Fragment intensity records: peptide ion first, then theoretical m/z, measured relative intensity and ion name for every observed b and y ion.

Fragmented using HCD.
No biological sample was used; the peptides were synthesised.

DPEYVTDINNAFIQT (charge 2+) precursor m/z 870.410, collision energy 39
(120.066,25) [y1],
(213.087,78) [b2],
(248.124,21) [y2],
(342.130,100) [b3],
(505.193,41) [b4],
(604.261,36) [b5],
(705.309,19) [b6],
(820.336,31) [b7],
(933.420,15) [b8],
(1047.463,6) [b9]

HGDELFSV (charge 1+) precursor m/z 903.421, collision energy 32
(195.088,42) [b2],
(205.118,4) [y2],
(310.115,45) [b3],
(352.187,2) [y3],
(439.157,92) [b4],
(552.241,100) [b5],
(699.310,61) [b6],
(786.342,20) [b7]

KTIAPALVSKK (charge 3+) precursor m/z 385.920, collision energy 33
(147.113,38) [y1],
(230.150,8) [b2],
(231.158,6) [y4²⁺],
(275.208,28) [y2],
(343.234,11) [b3],
(362.240,75) [y3],
(371.745,9) [y7²⁺],
(407.263,4) [y8²⁺],
(414.271,100) [b4],
(461.308,72) [y4],
(511.324,9) [b5],
(574.392,42) [y5],
(582.361,49) [b6],
(645.429,26) [y6],
(695.445,13) [b7],
(742.482,17) [y7],
(813.519,11) [y8]

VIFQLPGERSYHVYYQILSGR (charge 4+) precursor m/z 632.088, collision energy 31
(175.119,4) [y1],
(213.160,31) [b2],
(232.140,3) [y2],
(319.172,12) [y3],
(360.228,2) [b3],
(432.257,21) [y4],
(488.287,1) [b4],
(545.341,19) [y5],
(618.330,5) [y10²⁺],
(642.327,13) [y16³⁺],
(673.399,18) [y6],
(680.022,11) [y17³⁺],
(714.375,4) [b12²⁺],
(722.708,6) [y18³⁺],
(771.731,37) [y19³⁺],
(809.425,5) [y20³⁺],
(836.462,28) [y7],
(845.441,2) [b14²⁺],
(914.460,5) [y15²⁺],
(962.987,100) [y16²⁺],
(991.002,1) [b16²⁺],
(999.526,34) [y8],
(1019.529,31) [y17²⁺],
(1083.558,4) [y18²⁺],
(1098.594,8) [y9],
(1157.092,1) [y19²⁺]

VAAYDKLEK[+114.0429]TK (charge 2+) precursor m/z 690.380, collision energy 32
(147.113,22) [y1],
(171.113,80) [b2],
(242.150,40) [b3],
(248.160,18) [y2],
(490.298,24) [y3],
(520.240,13) [b5],
(569.809,42) [y8²⁺],
(605.327,100) [y9²⁺],
(619.341,42) [y4],
(640.846,73) [y10²⁺],
(732.425,53) [y5],
(860.520,47) [y6],
(890.462,14) [b8],
(975.547,60) [y7],
(1138.610,35) [y8],
(1209.647,37) [y9]

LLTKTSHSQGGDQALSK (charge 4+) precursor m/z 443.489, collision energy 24
(147.113,18) [y1],
(174.118,8) [y3²⁺],
(209.637,6) [y4²⁺],
(227.175,14) [b2],
(234.145,72) [y2],
(273.666,2) [y5²⁺],
(347.229,100) [y3],
(351.861,4) [b10³⁺],
(370.868,3) [b11³⁺],
(409.211,7) [b12³⁺],
(418.266,64) [y4],
(451.897,4) [b13³⁺],
(452.230,2) [y9²⁺],
(498.777,8) [b9²⁺],
(515.594,7) [y15³⁺],
(527.288,13) [b10²⁺],
(542.281,3) [b16³⁺],
(546.325,6) [y5],
(553.288,5) [y16³⁺],
(555.799,18) [b11²⁺],
(613.312,95) [b12²⁺],
(658.315,1) [y13²⁺],
(677.341,65) [b13²⁺],
(712.860,16) [b14²⁺],
(781.457,2) [b7]

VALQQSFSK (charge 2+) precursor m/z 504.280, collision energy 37
(147.113,20) [y1],
(171.113,100) [b2],
(234.145,55) [y2],
(284.197,6) [b3],
(362.685,3) [y6²⁺],
(381.213,38) [y3],
(419.227,4) [y7²⁺],
(468.245,66) [y4],
(596.304,56) [y5],
(724.362,48) [y6],
(837.446,55) [y7],
(908.484,42) [y8]